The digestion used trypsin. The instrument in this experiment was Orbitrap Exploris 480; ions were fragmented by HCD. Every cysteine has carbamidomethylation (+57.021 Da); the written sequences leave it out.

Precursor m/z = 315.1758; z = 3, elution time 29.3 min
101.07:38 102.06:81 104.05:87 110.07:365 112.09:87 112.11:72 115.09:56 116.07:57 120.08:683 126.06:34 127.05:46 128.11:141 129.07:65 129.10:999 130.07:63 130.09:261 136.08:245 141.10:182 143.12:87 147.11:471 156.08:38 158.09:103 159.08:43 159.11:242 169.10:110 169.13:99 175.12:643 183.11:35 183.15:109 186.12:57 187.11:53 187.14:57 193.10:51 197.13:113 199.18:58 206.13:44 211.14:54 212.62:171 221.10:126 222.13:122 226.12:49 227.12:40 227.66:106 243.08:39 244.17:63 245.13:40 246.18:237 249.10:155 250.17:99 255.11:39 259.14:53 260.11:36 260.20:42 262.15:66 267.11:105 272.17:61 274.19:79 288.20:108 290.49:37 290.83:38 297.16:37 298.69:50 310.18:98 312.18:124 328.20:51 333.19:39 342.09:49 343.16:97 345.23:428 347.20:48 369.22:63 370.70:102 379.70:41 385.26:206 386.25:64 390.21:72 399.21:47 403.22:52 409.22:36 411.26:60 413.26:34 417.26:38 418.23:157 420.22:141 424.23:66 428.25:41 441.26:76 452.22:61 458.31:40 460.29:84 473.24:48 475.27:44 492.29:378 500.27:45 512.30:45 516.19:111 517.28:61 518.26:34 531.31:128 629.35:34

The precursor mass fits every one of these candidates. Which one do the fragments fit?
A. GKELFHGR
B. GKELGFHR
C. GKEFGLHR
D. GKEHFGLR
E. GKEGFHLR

(D)

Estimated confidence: 99%
Fragment assignments: 120.08 [F immonium]; 175.12 [y1]; 345.23 [y3]; 492.29 [y4]; 110.07 [H immonium]; 169.10 [b2-NH3]; 288.20 [y2]; 158.09 [y1-NH3]; 370.70 [y6-H2O 2+]; 112.09 [R-NH3 immonium]; 102.06 [E immonium]; 424.23 [a4]; 452.22 [b4]; 186.12 [b2]; 328.20 [y3-NH3]; 475.27 [y4-NH3]; 379.70 [y6 2+]; 297.16 [b3-H2O]; 629.35 [y5]